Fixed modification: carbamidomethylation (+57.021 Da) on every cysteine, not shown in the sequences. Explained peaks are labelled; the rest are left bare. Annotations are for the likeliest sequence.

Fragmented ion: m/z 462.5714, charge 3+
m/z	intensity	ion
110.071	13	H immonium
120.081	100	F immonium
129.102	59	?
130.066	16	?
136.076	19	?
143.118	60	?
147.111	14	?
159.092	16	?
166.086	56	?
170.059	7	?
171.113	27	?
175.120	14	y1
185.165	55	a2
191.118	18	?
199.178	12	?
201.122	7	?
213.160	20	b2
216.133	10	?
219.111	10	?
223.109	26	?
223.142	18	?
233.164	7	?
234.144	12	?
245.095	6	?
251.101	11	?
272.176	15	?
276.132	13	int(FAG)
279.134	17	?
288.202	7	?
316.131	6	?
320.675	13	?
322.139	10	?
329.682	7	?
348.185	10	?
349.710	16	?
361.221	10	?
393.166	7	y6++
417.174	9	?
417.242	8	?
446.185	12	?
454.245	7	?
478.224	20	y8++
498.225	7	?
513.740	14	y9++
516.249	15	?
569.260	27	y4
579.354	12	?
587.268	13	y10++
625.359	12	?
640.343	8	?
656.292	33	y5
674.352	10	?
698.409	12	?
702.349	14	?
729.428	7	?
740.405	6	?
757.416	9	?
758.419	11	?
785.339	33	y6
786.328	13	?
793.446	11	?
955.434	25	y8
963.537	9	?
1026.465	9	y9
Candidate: VLFAGLESPHCR (99%)
Modified residues: only the fixed ones; Calculated monoisotopic mass: 1384.6922 Da; Mass error: +0.2 ppm; Explained intensity: 36%; Observed mass: 1384.692 Da

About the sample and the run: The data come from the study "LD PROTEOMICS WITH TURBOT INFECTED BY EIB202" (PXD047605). Organism of origin: Scophthalmus maximus. Conditions of this sample: material: liver lipid droplets; time: 48 hours post-injection; treatment: PBS injection (control). Digestion of the proteins employed trypsin. Recorded with HCD fragmentation (instrument: Q Exactive HF).